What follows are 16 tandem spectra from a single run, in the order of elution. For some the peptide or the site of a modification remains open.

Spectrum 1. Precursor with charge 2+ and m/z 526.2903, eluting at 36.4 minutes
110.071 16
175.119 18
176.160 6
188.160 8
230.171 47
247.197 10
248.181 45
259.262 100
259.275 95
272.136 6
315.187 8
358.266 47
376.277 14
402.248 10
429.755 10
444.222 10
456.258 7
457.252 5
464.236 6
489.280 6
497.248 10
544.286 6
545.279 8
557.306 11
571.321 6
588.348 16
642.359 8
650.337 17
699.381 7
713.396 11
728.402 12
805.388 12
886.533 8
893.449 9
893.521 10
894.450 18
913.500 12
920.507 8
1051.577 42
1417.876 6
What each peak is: -
Candidate peptides: no confident match
Precursor neutral mass: 1050.566 Da

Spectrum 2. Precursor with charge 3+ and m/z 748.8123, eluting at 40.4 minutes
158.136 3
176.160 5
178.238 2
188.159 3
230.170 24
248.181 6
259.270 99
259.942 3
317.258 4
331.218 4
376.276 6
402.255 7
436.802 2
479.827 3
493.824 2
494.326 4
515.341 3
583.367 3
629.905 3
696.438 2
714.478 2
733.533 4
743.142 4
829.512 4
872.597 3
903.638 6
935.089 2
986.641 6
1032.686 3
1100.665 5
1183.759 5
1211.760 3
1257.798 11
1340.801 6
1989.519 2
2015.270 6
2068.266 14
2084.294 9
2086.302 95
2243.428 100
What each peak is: y1 +K[TMT6plex] = 376.276 | y2 +K[TMT6plex] = 733.533 | y4 +AV = 903.638 | y5 +E = 1032.686 | y7 +PQ = 1257.798 | b1 +[TMT6plex]-T = 331.218 | b2 +A = 402.255 | b3 +I = 515.341 | b4 +K[TMT6plex] = 872.597 | b4 2+ = 436.802 | b5 +N = 986.641 | b5 2+ = 493.824 | b7 +PQ = 1211.760 | b8 +E = 1340.801 | a7 = 1183.759 | prec = 2243.428 | tag ion = 230.170 | b5 2+ iso1 = 494.326
Candidate peptides:
1. [TMT6plex]-TAIK[TMT6plex]NPQEAVK[TMT6plex]K[TMT6plex] via the M+1 peak	good
Theoretical neutral mass: 2242.4184 Da
Share of listed intensity explained: 42%
Cleavages seen: 9 of 11
Organism: Bacillus subtilis
Precursor neutral mass: 2243.415 Da (M+1 peak)

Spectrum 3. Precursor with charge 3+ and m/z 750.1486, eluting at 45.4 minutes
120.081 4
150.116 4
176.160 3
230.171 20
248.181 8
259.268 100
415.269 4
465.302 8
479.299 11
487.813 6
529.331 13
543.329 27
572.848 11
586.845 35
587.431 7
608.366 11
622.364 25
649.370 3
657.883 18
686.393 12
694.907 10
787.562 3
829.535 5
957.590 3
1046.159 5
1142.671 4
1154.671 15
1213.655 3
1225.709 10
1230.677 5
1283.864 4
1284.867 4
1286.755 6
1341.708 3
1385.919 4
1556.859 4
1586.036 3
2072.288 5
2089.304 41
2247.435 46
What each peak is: b1 +[TMT6plex]-K[TMT6plex] = 587.431 | b5 = 1283.864 | tag ion = 230.171 | b5 iso1 = 1284.867
Candidate peptides:
1. [TMT6plex]-K[TMT6plex]K[TMT6plex]PLETLSAQSK[TMT6plex] via the M+2 peak	tentative
Precursor neutral mass: 2247.424 Da (M+2 peak)

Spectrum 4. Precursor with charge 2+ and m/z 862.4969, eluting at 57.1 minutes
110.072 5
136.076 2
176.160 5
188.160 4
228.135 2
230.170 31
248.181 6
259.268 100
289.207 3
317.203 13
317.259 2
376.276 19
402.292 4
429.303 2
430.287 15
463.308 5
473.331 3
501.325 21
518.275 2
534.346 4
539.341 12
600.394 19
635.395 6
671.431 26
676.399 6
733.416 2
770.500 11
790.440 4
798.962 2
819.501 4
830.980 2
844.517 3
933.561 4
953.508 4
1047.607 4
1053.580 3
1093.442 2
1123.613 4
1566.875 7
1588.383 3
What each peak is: y1 +K[TMT6plex] = 376.276 | y2 +Y = 539.341 | y3 +H = 676.399 | y4 +N = 790.440 | y5 +Y = 953.508 | y7 +AV = 1123.613 | b1 +[TMT6plex]-S = 317.203 | b2 +L = 430.287 | b3 +A = 501.325 | b4 +V = 600.394 | b5 +A = 671.431 | b6 +V = 770.500 | b7 +Y = 933.561 | b8 +N = 1047.607 | y6-NH3 2+ = 518.275 | a1 = 289.207 | a2 = 402.292 | a3 = 473.331 | imm H = 110.072 | imm Y = 136.076 | tag ion = 230.170
Candidate peptides:
1. [TMT6plex]-SLAVAVYNHYK[TMT6plex] via the M+1 peak	firm
Theoretical neutral mass: 1721.9870 Da
Share of listed intensity explained: 57%
Cleavages seen: 10 of 10
Organism: Bacillus subtilis
Precursor neutral mass: 1722.979 Da (M+1 peak)

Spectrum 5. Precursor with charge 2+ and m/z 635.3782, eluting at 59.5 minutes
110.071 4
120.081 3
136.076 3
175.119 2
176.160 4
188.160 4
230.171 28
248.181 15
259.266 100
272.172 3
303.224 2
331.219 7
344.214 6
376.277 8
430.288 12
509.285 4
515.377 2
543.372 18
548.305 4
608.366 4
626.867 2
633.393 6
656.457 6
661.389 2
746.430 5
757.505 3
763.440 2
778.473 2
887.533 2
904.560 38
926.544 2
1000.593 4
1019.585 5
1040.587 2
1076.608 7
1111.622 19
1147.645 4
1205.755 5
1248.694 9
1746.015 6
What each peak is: y1 +K[TMT6plex] = 376.277 | y3 +TM = 608.366 | y5 +GI = 778.473 | b1 +[TMT6plex]-N = 344.214 | b3 +FG = 548.305 | b4 +I = 661.389 | a4 = 633.393 | imm F = 120.081 | tag ion = 230.171
Candidate peptides:
1. [TMT6plex]-NFGITMK[TMT6plex] via the M+1 peak	fair
Precursor neutral mass: 1268.742 Da (M+1 peak)

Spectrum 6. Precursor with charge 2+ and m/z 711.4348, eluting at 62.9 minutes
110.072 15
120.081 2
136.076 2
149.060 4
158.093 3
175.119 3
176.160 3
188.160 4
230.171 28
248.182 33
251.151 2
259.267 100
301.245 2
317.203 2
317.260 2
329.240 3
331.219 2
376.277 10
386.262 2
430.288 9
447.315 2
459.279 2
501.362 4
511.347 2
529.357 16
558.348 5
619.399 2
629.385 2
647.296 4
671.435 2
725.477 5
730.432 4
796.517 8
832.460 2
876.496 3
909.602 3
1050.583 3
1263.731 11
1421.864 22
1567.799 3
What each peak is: y1 +K[TMT6plex] = 376.277 | y4 +GVS = 619.399 | b1 +[TMT6plex]-S = 317.203 | b2 +I = 430.288 | b3 +Q = 558.348 | b4 +L = 671.435 | tag ion = 230.171
Candidate peptides:
1. [TMT6plex]-SIQLMGVSK[TMT6plex] via the M+1 peak	fair
Precursor neutral mass: 1420.855 Da (M+1 peak)

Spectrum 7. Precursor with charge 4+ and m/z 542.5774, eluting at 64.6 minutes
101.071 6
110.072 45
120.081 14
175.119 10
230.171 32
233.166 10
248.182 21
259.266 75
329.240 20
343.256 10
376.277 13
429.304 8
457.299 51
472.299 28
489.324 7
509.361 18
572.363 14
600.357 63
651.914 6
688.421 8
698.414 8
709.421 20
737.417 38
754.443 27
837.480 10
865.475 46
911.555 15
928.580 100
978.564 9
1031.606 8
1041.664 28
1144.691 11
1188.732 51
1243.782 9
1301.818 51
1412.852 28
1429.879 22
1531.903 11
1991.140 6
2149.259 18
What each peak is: y1 +R = 175.119 | y6 = 928.580 | y7 +I = 1041.664 | y8 +F = 1188.732 | y9 +L = 1301.818 | y10 +Q = 1429.879 | b1 +[TMT6plex]-L = 343.256 | b2 +E = 472.299 | b3 +Q = 600.357 | b4 +H = 737.417 | b5 +Q = 865.475 | b6 +L = 978.564 | y6-NH3 = 911.555 | y10-NH3 = 1412.852 | a3 = 572.363 | a4 = 709.421 | a5 = 837.480 | imm Q = 101.071 | imm H = 110.072 | imm F = 120.081 | tag ion = 230.171
Candidate peptides:
1. [TMT6plex]-LEQHQLFIPLK[TMT6plex]GER via the M+1 peak	firm
Theoretical neutral mass: 2165.2727 Da
Share of listed intensity explained: 66%
Cleavages seen: 9 of 13
Organism: Bacillus subtilis
Precursor neutral mass: 2166.280 Da (M+1 peak)

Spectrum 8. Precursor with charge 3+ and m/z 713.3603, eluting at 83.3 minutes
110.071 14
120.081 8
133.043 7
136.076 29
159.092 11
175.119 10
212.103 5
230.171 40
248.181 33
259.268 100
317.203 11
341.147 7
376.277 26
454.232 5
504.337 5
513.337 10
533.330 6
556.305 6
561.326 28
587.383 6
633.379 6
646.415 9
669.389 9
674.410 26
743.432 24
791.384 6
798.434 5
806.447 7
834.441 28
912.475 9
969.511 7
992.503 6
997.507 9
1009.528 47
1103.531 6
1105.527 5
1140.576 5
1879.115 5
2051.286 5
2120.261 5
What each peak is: y1 +R = 175.119 | y4 +MIH = 556.305 | y5 +L = 669.389 | y6 +E = 798.434 | y7 +N = 912.475 | y8 +P = 1009.528 | y9 +M = 1140.576 | b1 +[TMT6plex]-S = 317.203 | b3 +PF = 561.326 | b4 +I = 674.410 | b5 +C[Carbamidomethyl] = 834.441 | b6 +Y = 997.507 | y8-NH3 = 992.503 | a3 = 533.330 | a4 = 646.415 | a5 = 806.447 | a6 = 969.511 | internal-PN = 212.103 | internal-PNE = 341.147 | internal-PNEL = 454.232 | imm H = 110.071 | imm F = 120.081 | imm C(cam) = 133.043 | imm Y = 136.076 | tag ion = 230.171
Candidate peptides:
1. [TMT6plex]-SPFIC[Carbamidomethyl]YMPNELMIHR via the M+1 peak	firm
Theoretical neutral mass: 2136.0521 Da
Share of listed intensity explained: 58%
Cleavages seen: 11 of 14
Organism: Bacillus subtilis
Precursor neutral mass: 2137.059 Da (M+1 peak)

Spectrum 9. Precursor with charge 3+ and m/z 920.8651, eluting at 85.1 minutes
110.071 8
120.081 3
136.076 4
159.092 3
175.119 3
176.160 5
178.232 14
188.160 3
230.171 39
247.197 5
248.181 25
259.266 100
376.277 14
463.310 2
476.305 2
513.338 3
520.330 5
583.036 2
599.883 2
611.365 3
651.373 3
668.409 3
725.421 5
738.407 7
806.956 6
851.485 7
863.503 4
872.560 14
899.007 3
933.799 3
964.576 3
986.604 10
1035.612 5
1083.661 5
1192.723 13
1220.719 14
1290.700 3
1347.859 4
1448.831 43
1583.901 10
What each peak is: y1 +K[TMT6plex] = 376.277 | y2 +S = 463.310 | y3 +G = 520.330 | y4 +M = 651.373 | y5 +S = 738.407 | y6 +L = 851.485 | y7 +I = 964.576 | y8 +A = 1035.612 | b4 = 872.560 | b5 +N = 986.604 | b6 +P = 1083.661 | b7 +H = 1220.719 | b9 +LD = 1448.831 | a7 = 1192.723 | imm H = 110.071 | imm Y = 136.076 | tag ion = 230.171
Candidate peptides:
1. [TMT6plex]-LGK[TMT6plex]DNPHLDYIAILSMGSK[TMT6plex] via the M+1 peak	firm
Theoretical neutral mass: 2758.5660 Da
Share of listed intensity explained: 48%
Cleavages seen: 13 of 18
Organism: Bacillus subtilis
Precursor neutral mass: 2759.573 Da (M+1 peak)

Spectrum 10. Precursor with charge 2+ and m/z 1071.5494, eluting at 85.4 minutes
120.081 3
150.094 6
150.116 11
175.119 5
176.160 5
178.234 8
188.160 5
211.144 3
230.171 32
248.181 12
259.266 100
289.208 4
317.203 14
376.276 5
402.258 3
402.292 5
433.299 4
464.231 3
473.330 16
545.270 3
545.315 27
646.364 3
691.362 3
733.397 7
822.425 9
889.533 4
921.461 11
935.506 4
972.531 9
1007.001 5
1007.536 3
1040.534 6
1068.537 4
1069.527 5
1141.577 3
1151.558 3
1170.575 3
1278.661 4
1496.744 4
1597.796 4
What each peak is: y1 +R = 175.119 | y4 +MGT = 464.231 | y7 +GVA = 691.362 | y10 +PLA = 972.531 | b1 +[TMT6plex]-S = 317.203 | b3 +ID = 545.315 | b4 +T = 646.364 | b5 +S = 733.397 | b7 +MG = 921.461 | b8 +F = 1068.537 | b9-H2O = 1151.558 | a1 = 289.208 | a2 = 402.292 | a8 = 1040.534 | imm F = 120.081 | tag ion = 230.171
Candidate peptides:
1. [TMT6plex]-SIDTSMGFTPLAGVAMGTR via the M+1 peak	firm
Theoretical neutral mass: 2140.0860 Da
Share of listed intensity explained: 38%
Cleavages seen: 10 of 18
Organism: Bacillus subtilis
Precursor neutral mass: 2141.084 Da (M+1 peak)

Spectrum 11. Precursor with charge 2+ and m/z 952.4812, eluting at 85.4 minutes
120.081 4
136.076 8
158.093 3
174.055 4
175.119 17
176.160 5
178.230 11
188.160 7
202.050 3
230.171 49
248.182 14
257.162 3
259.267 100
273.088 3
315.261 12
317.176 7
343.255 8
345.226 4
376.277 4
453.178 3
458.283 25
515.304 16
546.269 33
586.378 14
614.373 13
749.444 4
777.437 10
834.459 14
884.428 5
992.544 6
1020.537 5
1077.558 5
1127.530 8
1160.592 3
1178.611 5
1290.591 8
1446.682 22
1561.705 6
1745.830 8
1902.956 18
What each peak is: y1 +R = 175.119 | y3 +AV = 345.226 | y7 = 884.428 | y9 +GW = 1127.530 | y10 +Y = 1290.591 | y12 +GV = 1446.682 | y13 +D = 1561.705 | b1 +[TMT6plex]-I = 343.255 | b2 +D = 458.283 | b3 +G = 515.304 | b4 +V = 614.373 | b5 +Y = 777.437 | b6 +G = 834.459 | b7 +W = 1020.537 | b8 +G = 1077.558 | b9 +T = 1178.611 | y1-NH3 = 158.093 | y2-NH3 = 257.162 | y4-NH3 = 546.269 | b9-H2O = 1160.592 | a1 = 315.261 | a4 = 586.378 | a5 = 749.444 | a7 = 992.544 | internal-YW[Dioxidation]A = 453.178 | imm Y = 136.076 | tag ion = 230.171
Candidate peptides:
1. [TMT6plex]-IDGVYGWGTYW[Dioxidation]AVR	good
Theoretical neutral mass: 1902.9467 Da
Precursor mass error: +0.6 ppm
Share of listed intensity explained: 62%
Cleavages seen: 11 of 13
Organism: Bacillus subtilis
Precursor neutral mass: 1902.948 Da

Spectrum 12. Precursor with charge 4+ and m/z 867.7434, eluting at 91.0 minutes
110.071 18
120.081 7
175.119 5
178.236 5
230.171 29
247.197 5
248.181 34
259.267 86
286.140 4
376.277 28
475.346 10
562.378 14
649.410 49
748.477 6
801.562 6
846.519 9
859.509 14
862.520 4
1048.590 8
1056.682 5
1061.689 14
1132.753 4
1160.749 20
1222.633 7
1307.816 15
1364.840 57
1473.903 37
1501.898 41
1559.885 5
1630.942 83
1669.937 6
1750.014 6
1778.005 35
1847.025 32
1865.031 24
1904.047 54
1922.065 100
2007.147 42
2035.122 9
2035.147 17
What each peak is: y1 +K[TMT6plex] = 376.277 | y2 +V = 475.346 | y3 +S = 562.378 | y4 +S = 649.410 | y5 +V = 748.477 | y6 +N = 862.520 | y8 +GE = 1048.590 | b3 +[TMT6plex]-IK[TMT6plex]T = 801.562 | b6 +PYV = 1160.749 | b7 +F = 1307.816 | b8 +G = 1364.840 | b9 +H = 1501.898 | b10 +E = 1630.942 | b11 +F = 1778.005 | b12 +S = 1865.031 | b13 +G = 1922.065 | b14 +I = 2035.147 | b12-H2O = 1847.025 | b13-H2O = 1904.047 | a6 = 1132.753 | a9 = 1473.903 | a11 = 1750.014 | a14 = 2007.147 | internal-VEG = 286.140 | imm H = 110.071 | imm F = 120.081 | tag ion = 230.171
Candidate peptides:
1. [TMT6plex]-IK[TMT6plex]TPYVFGHEFSGIVEGVGENVSSVK[TMT6plex] via the M+1 peak	good
Theoretical neutral mass: 3465.9116 Da
Share of listed intensity explained: 79%
Cleavages seen: 17 of 25
Organism: Bacillus subtilis
Precursor neutral mass: 3466.944 Da (M+1 peak)

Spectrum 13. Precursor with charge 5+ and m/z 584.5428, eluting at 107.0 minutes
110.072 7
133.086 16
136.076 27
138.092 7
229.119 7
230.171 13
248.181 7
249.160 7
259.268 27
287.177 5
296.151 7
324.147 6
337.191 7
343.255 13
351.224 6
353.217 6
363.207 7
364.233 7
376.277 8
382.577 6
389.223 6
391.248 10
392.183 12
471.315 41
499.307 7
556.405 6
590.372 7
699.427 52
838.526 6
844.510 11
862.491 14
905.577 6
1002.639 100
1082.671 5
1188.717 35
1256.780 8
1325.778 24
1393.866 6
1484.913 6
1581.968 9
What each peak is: y1 +K[TMT6plex] = 376.277 | y4 +GK[TMT6plex]D = 905.577 | y5 +P = 1002.639 | y6 +W = 1188.717 | y7 +H = 1325.778 | b1 +[TMT6plex]-L = 343.255 | b2 +Q = 471.315 | b4 +LD = 699.427 | b5 +Y = 862.491 | a3 = 556.405 | internal-LD = 229.119 | internal-HW-CO = 296.151 | internal-HW = 324.147 | internal-LIH = 364.233 | internal-LDY = 392.183 | imm H = 110.072 | imm Y = 136.076 | tag ion = 230.171
Candidate peptides:
1. [TMT6plex]-LQLDYLDLYLIHWPGK[TMT6plex]DK[TMT6plex] via the M+1 peak	firm
Theoretical neutral mass: 2916.6722 Da
Share of listed intensity explained: 68%
Cleavages seen: 9 of 17
Organism: Bacillus subtilis
Precursor neutral mass: 2917.678 Da (M+1 peak)

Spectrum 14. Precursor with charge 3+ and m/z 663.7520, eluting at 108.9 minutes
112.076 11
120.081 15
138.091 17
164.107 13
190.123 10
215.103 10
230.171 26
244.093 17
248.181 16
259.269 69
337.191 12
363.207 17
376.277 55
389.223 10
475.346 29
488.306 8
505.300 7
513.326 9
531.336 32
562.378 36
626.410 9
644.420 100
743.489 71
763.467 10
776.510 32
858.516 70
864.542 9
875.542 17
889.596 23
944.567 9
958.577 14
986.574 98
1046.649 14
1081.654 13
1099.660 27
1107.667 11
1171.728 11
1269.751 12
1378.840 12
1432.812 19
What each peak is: y1 +K[TMT6plex] = 376.277 | y2 +V = 475.346 | y3 +S = 562.378 | y5 +IT = 776.510 | y6 +L = 889.596 | b3 +[TMT6plex]-TLS = 531.336 | b4 +I = 644.420 | b5 +V = 743.489 | b6 +D = 858.516 | b7 +Q = 986.574 | b8 +I = 1099.660 | b3-H2O = 513.326 | b4-H2O = 626.410 | b8-H2O = 1081.654 | a7 = 958.577 | internal-VD = 215.103 | internal-DQ = 244.093 | tag ion = 230.171
Candidate peptides:
1. [TMT6plex]-TLSIVDQILITSVK[TMT6plex] via the M+1 peak	firm
Theoretical neutral mass: 1987.2335 Da
Share of listed intensity explained: 67%
Cleavages seen: 10 of 13
Organism: Bacillus subtilis
Precursor neutral mass: 1988.234 Da (M+1 peak)

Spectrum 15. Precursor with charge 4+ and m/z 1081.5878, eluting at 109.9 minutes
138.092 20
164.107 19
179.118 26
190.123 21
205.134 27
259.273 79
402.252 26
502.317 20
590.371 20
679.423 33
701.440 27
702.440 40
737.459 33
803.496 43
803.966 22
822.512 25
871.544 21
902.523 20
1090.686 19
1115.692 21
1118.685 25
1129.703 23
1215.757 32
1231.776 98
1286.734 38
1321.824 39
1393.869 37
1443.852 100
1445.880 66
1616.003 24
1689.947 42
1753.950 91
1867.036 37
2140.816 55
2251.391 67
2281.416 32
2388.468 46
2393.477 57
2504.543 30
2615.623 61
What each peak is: y5 = 803.496 | y5 2+ = 402.252 | y10 = 1286.734 | b6 = 1118.685 | b7 +L = 1231.776 | b9 +PD = 1443.852 | b10 2+ +Y = 803.966 | b11 +M[Oxidation] = 1753.950 | b12 +I = 1867.036 | b11-CH4SO = 1689.947 | a6 = 1090.686 | internal-TLK[TMT6plex]E = 701.440
Candidate peptides:
1. [TMT6plex]-STLK[TMT6plex]ETLPDYM[Oxidation]IPAFWVTLNELPVTAN[Deamidated]GK[TMT6plex]VDR	good
Theoretical neutral mass: 4322.3481 Da
Precursor mass error: -6.0 ppm
Share of listed intensity explained: 36%
Cleavages seen: 8 of 31
Organism: Bacillus subtilis
Precursor neutral mass: 4322.322 Da

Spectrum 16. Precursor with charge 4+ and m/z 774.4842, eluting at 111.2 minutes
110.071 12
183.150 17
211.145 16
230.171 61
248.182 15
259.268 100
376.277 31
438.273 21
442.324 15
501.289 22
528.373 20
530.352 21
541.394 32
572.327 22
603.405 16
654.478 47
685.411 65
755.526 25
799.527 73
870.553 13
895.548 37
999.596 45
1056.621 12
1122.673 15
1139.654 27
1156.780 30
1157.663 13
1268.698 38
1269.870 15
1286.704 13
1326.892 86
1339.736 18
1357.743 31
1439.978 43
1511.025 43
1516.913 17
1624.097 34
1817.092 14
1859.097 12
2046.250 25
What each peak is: y1 +K[TMT6plex] = 376.277 | y4 +GAV = 603.405 | y6 +PV = 799.527 | y7 +K[TMT6plex] = 1156.780 | y8 +I = 1269.870 | y9 +G = 1326.892 | y10 +L = 1439.978 | y11 +A = 1511.025 | y12 +L = 1624.097 | b2 +[TMT6plex]-IV = 442.324 | b3 +V = 541.394 | b4 +L = 654.478 | b5 +T = 755.526 | b6 +N[Deamidated] = 870.553 | b7 +E = 999.596 | b8 +G = 1056.621 | b9 +T = 1157.663 | b10 +E = 1286.704 | b11 +A = 1357.743 | y3-H2O = 528.373 | b9-H2O = 1139.654 | b10-H2O = 1268.698 | b11-H2O = 1339.736 | tag ion = 230.171
Candidate peptides:
1. [TMT6plex]-IVVLTN[Deamidated]EGTEALLALGIK[TMT6plex]PVGAVK[TMT6plex] via the M+1 peak	good
Theoretical neutral mass: 3092.9033 Da
Share of listed intensity explained: 64%
Cleavages seen: 19 of 23
Organism: Bacillus subtilis
Precursor neutral mass: 3093.908 Da (M+1 peak)

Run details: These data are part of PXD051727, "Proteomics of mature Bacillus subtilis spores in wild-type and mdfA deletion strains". The sample material stems from Bacillus subtilis PY79. Conditions of this sample: strain: PY79; material: mature spores; extract: high pH reversed-phase peptide fraction; fraction: 7. enzyme=trypsin. The mass spectrometer was Orbitrap Fusion.